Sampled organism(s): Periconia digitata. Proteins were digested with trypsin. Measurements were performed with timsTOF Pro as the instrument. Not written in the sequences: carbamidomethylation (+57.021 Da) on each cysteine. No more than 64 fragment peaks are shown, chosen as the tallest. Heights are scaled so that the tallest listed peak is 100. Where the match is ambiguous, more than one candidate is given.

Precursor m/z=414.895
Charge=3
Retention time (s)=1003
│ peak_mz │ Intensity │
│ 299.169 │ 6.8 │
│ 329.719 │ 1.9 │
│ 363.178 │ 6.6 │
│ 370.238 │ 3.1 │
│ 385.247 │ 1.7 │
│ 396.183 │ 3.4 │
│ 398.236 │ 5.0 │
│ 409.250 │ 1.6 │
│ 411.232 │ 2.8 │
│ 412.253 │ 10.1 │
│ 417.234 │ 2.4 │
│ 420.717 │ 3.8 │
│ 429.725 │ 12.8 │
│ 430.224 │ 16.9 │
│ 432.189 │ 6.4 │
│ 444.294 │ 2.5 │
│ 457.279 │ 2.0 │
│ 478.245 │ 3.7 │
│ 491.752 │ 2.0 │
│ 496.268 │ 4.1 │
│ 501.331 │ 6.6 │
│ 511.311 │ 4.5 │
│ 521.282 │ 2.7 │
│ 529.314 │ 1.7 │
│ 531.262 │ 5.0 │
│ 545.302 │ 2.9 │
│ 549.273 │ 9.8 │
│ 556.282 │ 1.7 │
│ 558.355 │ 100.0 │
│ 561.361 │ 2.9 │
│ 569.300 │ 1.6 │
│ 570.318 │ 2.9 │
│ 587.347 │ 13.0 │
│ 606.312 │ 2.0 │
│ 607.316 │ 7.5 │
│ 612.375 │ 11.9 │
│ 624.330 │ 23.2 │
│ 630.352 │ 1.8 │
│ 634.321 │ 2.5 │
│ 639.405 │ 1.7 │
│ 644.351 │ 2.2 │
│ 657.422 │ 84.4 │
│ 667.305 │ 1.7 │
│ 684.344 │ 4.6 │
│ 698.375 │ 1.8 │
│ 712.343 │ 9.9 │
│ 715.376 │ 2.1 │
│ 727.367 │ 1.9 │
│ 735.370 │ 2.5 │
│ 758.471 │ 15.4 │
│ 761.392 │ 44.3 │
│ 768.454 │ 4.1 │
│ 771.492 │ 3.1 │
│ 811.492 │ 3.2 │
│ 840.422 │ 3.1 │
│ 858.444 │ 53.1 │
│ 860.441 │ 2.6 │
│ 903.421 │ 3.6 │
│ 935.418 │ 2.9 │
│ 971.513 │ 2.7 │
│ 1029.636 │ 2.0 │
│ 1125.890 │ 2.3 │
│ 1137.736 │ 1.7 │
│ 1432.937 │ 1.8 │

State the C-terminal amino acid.
That is lysine (K).

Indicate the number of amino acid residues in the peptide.
It contains 11 residues.

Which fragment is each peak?
409.250 y(3), 496.268 y(4), 624.330 y(5), 761.392 y(6), 858.444 y(7), 429.725 y(7)²⁺, 971.513 y(8), 385.247 b(4), 607.316 y(5)-NH3, 840.422 y(7)-H2O, 420.717 y(7)-H2O²⁺, 363.178 internal PHQ, 549.273 internal PHQSV, 712.343 internal PHQSVY

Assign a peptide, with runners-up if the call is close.
SLALPHQSVYK (0.99)